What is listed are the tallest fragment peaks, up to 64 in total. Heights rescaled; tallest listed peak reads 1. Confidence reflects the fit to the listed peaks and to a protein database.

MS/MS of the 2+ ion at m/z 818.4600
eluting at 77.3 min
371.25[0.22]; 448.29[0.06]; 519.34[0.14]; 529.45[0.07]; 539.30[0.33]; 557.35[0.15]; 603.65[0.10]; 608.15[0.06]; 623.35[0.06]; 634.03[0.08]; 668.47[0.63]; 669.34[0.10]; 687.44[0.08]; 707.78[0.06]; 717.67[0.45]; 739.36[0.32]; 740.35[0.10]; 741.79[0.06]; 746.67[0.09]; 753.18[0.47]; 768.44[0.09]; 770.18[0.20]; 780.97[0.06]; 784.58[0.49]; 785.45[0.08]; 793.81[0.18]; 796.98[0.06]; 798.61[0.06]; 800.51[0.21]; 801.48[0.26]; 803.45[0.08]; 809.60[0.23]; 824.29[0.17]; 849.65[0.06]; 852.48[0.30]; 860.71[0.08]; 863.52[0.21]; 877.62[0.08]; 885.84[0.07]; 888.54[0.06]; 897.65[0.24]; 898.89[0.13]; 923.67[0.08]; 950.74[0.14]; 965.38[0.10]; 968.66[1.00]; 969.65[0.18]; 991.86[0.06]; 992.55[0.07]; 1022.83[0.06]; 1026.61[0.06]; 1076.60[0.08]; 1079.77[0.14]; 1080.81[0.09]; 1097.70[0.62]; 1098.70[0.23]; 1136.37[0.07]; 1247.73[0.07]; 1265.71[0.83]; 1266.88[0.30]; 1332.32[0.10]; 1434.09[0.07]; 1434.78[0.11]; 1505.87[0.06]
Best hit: AFGPAIGGLLAEPAPAAL (confidence 99%)
Formula: C77H122N18O21 | Precursor error: +1.4 ppm | Explained intensity: 60% | Bond coverage: 8 of 17 | Protein match: Zinc finger protein 316 (ZNF316, A6NFI3) | Protein positions: 667-684 | Taxon: Homo sapiens | Stretches of unproven order: A1-I6, P13-A14, P15-L18
Fragment annotation:
371.25[0.22] [y4+]; 448.29[0.06] [?]; 519.34[0.14] [?]; 529.45[0.07] [a6+]; 539.30[0.33] [y6+]; 557.35[0.15] [b6+]; 603.65[0.10] [?]; 608.15[0.06] [?]; 623.35[0.06] [?]; 634.03[0.08] [?]; 668.47[0.63] [y7+]; 669.34[0.10] [y7+ iso1]; 687.44[0.08] [?]; 707.78[0.06] [?]; 717.67[0.45] [?]; 739.36[0.32] [y8+]; 740.35[0.10] [y8+ iso1]; 741.79[0.06] [?]; 746.67[0.09] [?]; 753.18[0.47] [?]; 768.44[0.09] [?]; 770.18[0.20] [?]; 780.97[0.06] [?]; 784.58[0.49] [b9+]; 785.45[0.08] [b9+ iso1]; 793.81[0.18] [?]; 796.98[0.06] [?]; 798.61[0.06] [?]; 800.51[0.21] [?]; 801.48[0.26] [?]; 803.45[0.08] [?]; 809.60[0.23] [parent-H2O++]; 824.29[0.17] [?]; 849.65[0.06] [?]; 852.48[0.30] [y9+]; 860.71[0.08] [?]; 863.52[0.21] [?]; 877.62[0.08] [?]; 885.84[0.07] [?]; 888.54[0.06] [?]; 897.65[0.24] [b10+]; 898.89[0.13] [?]; 923.67[0.08] [?]; 950.74[0.14] [?]; 965.38[0.10] [y10+]; 968.66[1.00] [b11+]; 969.65[0.18] [b11+ iso1]; 991.86[0.06] [?]; 992.55[0.07] [?]; 1022.83[0.06] [y11+]; 1026.61[0.06] [?]; 1076.60[0.08] [?]; 1079.77[0.14] [y12+]; 1080.81[0.09] [y12+ iso1]; 1097.70[0.62] [b12+]; 1098.70[0.23] [b12+ iso1]; 1136.37[0.07] [?]; 1247.73[0.07] [b14-H2O+]; 1265.71[0.83] [b14+]; 1266.88[0.30] [b14+ iso1]; 1332.32[0.10] [?]; 1434.09[0.07] [?]; 1434.78[0.11] [?]; 1505.87[0.06] [?]

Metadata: The sample under study is from Homo sapiens. The peptides result from digestion with trypsin. Mass spectrometer: LTQ Orbitrap Velos. Fragmentation method: CID. Low-resolution MS/MS; allow 0.5 m/z on fragment masses.